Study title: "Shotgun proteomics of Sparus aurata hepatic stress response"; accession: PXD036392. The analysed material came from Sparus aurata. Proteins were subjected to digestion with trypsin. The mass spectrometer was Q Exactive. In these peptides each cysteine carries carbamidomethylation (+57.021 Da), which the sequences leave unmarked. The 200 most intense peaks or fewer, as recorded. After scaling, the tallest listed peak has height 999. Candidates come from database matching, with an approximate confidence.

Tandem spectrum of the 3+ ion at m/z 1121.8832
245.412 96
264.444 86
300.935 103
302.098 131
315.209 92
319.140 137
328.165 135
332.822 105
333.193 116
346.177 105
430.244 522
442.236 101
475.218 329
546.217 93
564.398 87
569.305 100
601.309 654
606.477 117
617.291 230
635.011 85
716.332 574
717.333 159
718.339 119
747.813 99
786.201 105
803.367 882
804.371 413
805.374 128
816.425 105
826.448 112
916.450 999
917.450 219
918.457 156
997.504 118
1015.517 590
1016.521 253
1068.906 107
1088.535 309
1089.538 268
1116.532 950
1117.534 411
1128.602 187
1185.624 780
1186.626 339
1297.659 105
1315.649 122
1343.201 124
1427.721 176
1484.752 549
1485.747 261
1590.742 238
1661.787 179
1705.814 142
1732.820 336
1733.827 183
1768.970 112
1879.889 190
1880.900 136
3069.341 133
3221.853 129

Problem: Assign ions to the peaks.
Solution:
b3 302.098
internal-FGN 319.140
internal-PTF-H2O 328.165
y2 333.193
internal-PTF 346.177
y3 430.244
internal-PTFE 475.218
y5 601.309
internal-PTFEAA 617.291
y6 716.332
y6 M+1 717.333
y6 M+2 718.339
y7 803.367
y7 M+1 804.371
y7 M+2 805.374
y8 916.450
y8 M+1 917.450
y8 M+2 918.457
y9-H2O 997.504
y9 1015.517
y9 M+1 1016.521
a10 1088.535
a10 M+1 1089.538
b10 1116.532
b10 M+1 1117.534
y10 1128.602
y11 1185.624
y11 M+1 1186.626
b25-H2O²⁺ 1315.649
y13 1427.721
y14 1484.752
y14 M+1 1485.747
b14 1590.742
b15 1661.787
b16 1732.820
b16 M+1 1733.827
b17 1879.889
b17 M+1 1880.900

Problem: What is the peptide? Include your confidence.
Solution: GEDFVDRPSIPTFEAAFGNQGLVLSN[+0.9840]GNPWK 98%

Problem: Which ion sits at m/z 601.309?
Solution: That peak, m/z 601.309, is y5: the last 5 residues (GNPWK), charge 1+.

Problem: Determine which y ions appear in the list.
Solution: y2, y3, y5, y6, y7, y8, y9, y10, y11, y13 and y14.

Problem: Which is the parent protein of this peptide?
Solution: Cytochrome P450 2J6-like (LOC115591998, A0A671VYF1), residues 102 to 132.